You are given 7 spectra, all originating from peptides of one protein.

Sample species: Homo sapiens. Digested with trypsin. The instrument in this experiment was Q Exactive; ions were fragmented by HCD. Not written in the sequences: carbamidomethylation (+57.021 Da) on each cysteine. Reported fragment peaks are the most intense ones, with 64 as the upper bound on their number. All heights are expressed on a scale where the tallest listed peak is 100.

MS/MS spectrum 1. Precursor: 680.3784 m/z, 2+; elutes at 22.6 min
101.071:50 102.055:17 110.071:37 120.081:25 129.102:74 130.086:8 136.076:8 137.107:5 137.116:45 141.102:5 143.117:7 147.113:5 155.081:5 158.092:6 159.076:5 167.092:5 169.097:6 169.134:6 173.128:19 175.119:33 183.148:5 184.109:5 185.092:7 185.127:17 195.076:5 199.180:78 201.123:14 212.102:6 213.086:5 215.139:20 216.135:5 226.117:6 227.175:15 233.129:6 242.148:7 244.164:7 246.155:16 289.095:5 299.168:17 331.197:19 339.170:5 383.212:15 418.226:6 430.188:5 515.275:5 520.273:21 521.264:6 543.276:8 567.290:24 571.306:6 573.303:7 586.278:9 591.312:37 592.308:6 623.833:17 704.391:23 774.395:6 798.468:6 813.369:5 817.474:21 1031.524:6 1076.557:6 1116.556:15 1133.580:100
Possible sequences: {"IIGGSDLIAHHAR": "near certain"}
Assignments: 110.071 = Imm-H; 158.092 = y1-NH3; 175.119 = y1; 185.127 = internal IA; 199.180 = a2; 227.175 = b2; 246.155 = y2; 383.212 = y3; 520.273 = y4; 543.276 = b6; 567.290 = y11²⁺; 591.312 = y5; 623.833 = y12²⁺; 704.391 = y6; 817.474 = y7; 1076.557 = y10; 1116.556 = y11-NH3; 1133.580 = y11

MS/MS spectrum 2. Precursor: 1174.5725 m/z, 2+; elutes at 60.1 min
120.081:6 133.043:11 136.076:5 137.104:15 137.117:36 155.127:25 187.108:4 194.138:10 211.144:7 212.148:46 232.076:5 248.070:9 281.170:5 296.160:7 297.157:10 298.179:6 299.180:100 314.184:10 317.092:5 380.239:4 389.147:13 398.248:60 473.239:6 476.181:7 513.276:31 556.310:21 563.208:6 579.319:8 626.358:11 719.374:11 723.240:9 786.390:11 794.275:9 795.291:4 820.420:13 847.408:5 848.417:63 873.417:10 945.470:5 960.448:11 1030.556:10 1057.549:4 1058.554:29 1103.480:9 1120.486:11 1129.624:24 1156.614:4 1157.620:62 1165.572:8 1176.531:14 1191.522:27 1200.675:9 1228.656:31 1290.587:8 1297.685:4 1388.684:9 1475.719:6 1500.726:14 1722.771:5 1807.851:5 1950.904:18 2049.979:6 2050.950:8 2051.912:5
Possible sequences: {"FR[+10.0083]IEYEPLVACSSCLDVSGK[+8.0142]": "near certain"}
Assignments: 120.081 = Imm-F; 133.043 = Imm-C(cam); 136.076 = Imm-Y; 137.117 = y1-H2O; 155.127 = y1; 187.108 = internal VS; 194.138 = y2-H2O; 211.144 = internal PL; 212.148 = y2; 232.076 = internal AC; 248.070 = internal CS; 281.170 = y3-H2O; 297.157 = b2-NH3; 299.180 = y3; 314.184 = b2; 380.239 = y4-H2O; 389.147 = internal CLD; 398.248 = y4; 476.181 = internal SCLD; 513.276 = y5; 556.310 = b4; 626.358 = y6; 719.374 = b5; 786.390 = y7; 820.420 = a6; 848.417 = b6; 873.417 = y8; 945.470 = b7; 960.448 = y9; 1030.556 = a8; 1058.554 = b8; 1120.486 = y10; 1129.624 = a9; 1157.620 = b9; 1165.572 = precursor-H2O²⁺; 1191.522 = y11; 1228.656 = b10; 1290.587 = y12; 1388.684 = b11; 1475.719 = b12; 1500.726 = y14; 1722.771 = b14; 1950.904 = b16; 2049.979 = b17

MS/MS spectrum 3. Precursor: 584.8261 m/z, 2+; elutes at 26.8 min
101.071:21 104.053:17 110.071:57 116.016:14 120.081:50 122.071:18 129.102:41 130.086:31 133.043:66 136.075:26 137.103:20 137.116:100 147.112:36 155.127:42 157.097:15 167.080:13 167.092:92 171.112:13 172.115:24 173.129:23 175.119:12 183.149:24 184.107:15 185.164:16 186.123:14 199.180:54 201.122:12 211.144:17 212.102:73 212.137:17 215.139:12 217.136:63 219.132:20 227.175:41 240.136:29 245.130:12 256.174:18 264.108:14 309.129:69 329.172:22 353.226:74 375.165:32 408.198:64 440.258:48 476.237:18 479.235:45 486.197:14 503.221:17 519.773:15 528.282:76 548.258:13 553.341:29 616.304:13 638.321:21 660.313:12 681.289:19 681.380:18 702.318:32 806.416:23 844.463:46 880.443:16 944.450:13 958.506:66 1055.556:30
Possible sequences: {"IPNYQLSPTK[+8.0142]": "near certain"}
Assignments: 101.071 = Imm-Q; 136.075 = Imm-Y; 137.116 = y1-H2O; 155.127 = y1; 183.149 = a2; 211.144 = b2; 256.174 = y2; 353.226 = y3; 375.165 = internal PNY; 440.258 = y4; 503.221 = internal PNYQ; 519.773 = y9-NH3²⁺; 528.282 = y9²⁺; 553.341 = y5; 616.304 = b5; 844.463 = y7; 958.506 = y8; 1055.556 = y9

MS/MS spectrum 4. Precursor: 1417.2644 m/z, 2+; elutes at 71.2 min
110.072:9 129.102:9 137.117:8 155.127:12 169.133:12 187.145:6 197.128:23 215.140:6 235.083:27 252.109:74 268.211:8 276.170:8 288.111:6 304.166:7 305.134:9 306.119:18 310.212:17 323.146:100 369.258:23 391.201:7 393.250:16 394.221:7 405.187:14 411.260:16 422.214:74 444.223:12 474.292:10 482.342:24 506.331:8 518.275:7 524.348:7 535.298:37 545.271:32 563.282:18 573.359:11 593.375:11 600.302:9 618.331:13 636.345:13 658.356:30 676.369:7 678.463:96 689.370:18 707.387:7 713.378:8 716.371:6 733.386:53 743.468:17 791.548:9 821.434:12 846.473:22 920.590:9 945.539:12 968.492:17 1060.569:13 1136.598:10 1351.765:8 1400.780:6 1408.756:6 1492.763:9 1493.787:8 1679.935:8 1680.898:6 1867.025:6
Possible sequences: {"NHAVLTANFSVTNLSQTDEIPVLTLK[+8.0142]": "near certain"}
Assignments: 110.072 = Imm-H; 137.117 = y1-H2O; 155.127 = y1; 169.133 = internal PV-CO; 187.145 = internal LT-CO; 197.128 = internal PV; 215.140 = internal LT; 235.083 = b2-NH3; 252.109 = b2; 268.211 = y2; 305.134 = b3-H2O; 306.119 = b3-NH3; 310.212 = internal IPV; 323.146 = b3; 369.258 = y3; 394.221 = a4; 405.187 = b4-NH3; 411.260 = internal PVLT; 422.214 = b4; 482.342 = y4; 518.275 = b5-NH3; 524.348 = internal PVLTL; 535.298 = b5; 618.331 = b6-H2O; 636.345 = b6; 678.463 = y6; 689.370 = b7-H2O; 707.387 = b7; 791.548 = y7; 920.590 = y8; 968.492 = b9; 1351.765 = y12; 1408.756 = precursor-NH3²⁺; 1679.935 = y15

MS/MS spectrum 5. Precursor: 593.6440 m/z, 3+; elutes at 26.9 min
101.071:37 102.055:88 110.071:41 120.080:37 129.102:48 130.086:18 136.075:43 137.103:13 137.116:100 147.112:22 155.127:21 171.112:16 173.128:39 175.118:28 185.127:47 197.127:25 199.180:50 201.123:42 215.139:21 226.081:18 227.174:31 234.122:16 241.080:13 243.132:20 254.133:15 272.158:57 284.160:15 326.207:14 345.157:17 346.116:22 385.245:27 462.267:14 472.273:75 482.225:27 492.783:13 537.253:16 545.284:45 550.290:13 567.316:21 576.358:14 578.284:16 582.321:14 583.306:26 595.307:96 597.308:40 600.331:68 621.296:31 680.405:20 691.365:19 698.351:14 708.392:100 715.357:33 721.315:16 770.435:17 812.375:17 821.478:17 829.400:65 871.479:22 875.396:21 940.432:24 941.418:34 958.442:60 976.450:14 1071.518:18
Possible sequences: {"K[+8.0142]NCAILIENDQSISR[+10.0083]": "near certain"}
Assignments: 101.071 = Imm-Q; 102.055 = Imm-E; 173.128 = internal SI-CO; 185.127 = y1; 199.180 = internal IL-CO; 201.123 = internal SI; 215.139 = internal IE-CO; 227.174 = internal IL; 243.132 = internal IE; 272.158 = y2; 345.157 = internal CAI; 346.116 = internal NCA; 385.245 = y3; 472.273 = y4; 482.225 = b4; 567.316 = a5; 578.284 = b5-NH3; 582.321 = y5-H2O; 583.306 = y5-NH3; 595.307 = b5; 600.331 = y5; 691.365 = b6-NH3; 708.392 = b6; 715.357 = y6; 812.375 = y7-NH3; 821.478 = b7; 829.400 = y7; 940.432 = y8-H2O; 941.418 = y8-NH3; 958.442 = y8; 1071.518 = y9

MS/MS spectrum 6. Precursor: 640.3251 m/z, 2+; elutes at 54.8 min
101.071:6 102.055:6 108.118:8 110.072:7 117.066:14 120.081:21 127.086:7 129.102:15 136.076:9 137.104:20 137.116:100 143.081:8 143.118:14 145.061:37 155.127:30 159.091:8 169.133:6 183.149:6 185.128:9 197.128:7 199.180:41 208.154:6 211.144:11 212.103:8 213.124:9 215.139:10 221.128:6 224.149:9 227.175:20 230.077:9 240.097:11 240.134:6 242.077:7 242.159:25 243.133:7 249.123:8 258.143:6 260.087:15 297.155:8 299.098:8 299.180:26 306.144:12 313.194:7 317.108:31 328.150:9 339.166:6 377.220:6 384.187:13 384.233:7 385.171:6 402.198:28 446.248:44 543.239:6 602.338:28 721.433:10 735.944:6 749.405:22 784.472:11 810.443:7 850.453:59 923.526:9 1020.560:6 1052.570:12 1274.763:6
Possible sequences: {"SGDGITFGVFGSK[+8.0142]": "near certain"}
Assignments: 117.066 = a2; 120.081 = Imm-F; 137.116 = y1-H2O; 145.061 = b2; 155.127 = y1; 197.128 = internal IT-H2O; 215.139 = internal IT; 221.128 = internal TF-CO; 224.149 = y2-H2O; 230.077 = internal GDG; 242.077 = b3-H2O; 242.159 = y2; 249.123 = internal TF; 260.087 = b3; 299.098 = b4-H2O; 299.180 = y3; 306.144 = internal TFG; 317.108 = b4; 446.248 = y4; 602.338 = y6; 749.405 = y7; 850.453 = y8; 1020.560 = y10

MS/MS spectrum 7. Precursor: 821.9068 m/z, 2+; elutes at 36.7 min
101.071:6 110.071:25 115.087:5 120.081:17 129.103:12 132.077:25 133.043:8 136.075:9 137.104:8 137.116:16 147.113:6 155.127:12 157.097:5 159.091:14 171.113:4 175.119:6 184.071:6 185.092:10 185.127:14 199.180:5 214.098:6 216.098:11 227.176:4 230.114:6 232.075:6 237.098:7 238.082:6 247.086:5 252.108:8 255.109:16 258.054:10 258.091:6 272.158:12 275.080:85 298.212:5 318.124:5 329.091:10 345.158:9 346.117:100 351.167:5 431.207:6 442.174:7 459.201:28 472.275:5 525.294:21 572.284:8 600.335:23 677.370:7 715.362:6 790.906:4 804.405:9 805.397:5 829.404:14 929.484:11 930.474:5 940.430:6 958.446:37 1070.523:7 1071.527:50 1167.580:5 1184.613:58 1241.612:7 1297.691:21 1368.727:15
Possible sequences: {"NCAILIENDQSISR[+10.0083]": "near certain"}
Assignments: 101.071 = Imm-Q; 133.043 = Imm-C(cam); 185.127 = y1; 199.180 = internal IL-CO; 216.098 = internal QS; 227.176 = internal IL; 232.075 = internal CA; 247.086 = a2; 258.054 = b2-NH3; 272.158 = y2; 275.080 = b2; 298.212 = internal AIL; 318.124 = a3; 329.091 = b3-NH3; 345.158 = internal CAI; 346.117 = b3; 431.207 = a4; 442.174 = b4-NH3; 459.201 = b4; 472.275 = y4; 572.284 = b5; 600.335 = y5; 715.362 = y6; 829.404 = y7; 940.430 = y8-H2O; 958.446 = y8; 1071.527 = y9; 1167.580 = y10-NH3; 1184.613 = y10; 1297.691 = y11; 1368.727 = y12

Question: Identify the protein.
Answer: Nibrin (NBN, O60934).

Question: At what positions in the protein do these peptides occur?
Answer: KNCAILIENDQSISR (29-43), NCAILIENDQSISR (30-43), NHAVLTANFSVTNLSQTDEIPVLTLK (44-69), SGDGITFGVFGSK (93-105), FRIEYEPLVACSSCLDVSGK (106-125), IPNYQLSPTK (426-435), IIGGSDLIAHHAR (702-714).

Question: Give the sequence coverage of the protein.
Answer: They cover 97 of 754 residues (13%).